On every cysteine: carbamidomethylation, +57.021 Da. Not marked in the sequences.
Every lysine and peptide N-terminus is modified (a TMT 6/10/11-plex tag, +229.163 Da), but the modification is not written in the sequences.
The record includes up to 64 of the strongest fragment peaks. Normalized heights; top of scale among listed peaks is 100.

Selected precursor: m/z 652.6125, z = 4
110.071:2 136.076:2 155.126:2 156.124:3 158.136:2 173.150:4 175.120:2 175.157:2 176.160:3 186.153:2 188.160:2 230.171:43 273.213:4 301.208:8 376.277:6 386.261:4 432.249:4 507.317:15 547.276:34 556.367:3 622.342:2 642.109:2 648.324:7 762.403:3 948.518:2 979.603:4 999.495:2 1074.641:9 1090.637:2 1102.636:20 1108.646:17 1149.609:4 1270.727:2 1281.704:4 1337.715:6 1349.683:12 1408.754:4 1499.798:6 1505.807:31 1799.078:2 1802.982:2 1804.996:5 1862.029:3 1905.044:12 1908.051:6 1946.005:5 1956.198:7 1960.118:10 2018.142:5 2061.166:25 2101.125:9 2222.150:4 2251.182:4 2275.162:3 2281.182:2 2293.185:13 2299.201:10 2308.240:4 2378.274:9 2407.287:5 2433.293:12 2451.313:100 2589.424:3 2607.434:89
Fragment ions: y1 at 376.277, y2 at 507.317, y3 at 622.342, y4 at 979.603, y5 at 1108.646, y8 at 1337.715, y9 at 1408.754, y10 at 1505.807, y12 at 1960.118, y13 at 2061.166, b1 at 301.208, b2 at 432.249, b3 at 547.276, b4 at 648.324, b6 at 1102.636, b8 at 1270.727, b11 at 1499.798, b14 at 2101.125, y5-H2O at 1090.637, a1 at 273.213, a6 at 1074.641, parent at 2607.434, int. TPK at 556.367, cleaved tag at 230.171
Proposed sequence: AMDTPKPAGGDEKDMK
Reliability: high, 99%
Lower-ranked matches: none
Intensity explained: 57%
Cleavages seen: 12 of 15
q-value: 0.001
Taxon: Homo sapiens
Residues whose order the peaks leave open: P5-K6, G9-D11

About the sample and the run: Sample: Homo sapiens. Proteins were digested with trypsin. The data come from Q Exactive HF-X. Peaks come from MaxQuant's processed lists, in which most multiply charged fragments are given as 1+.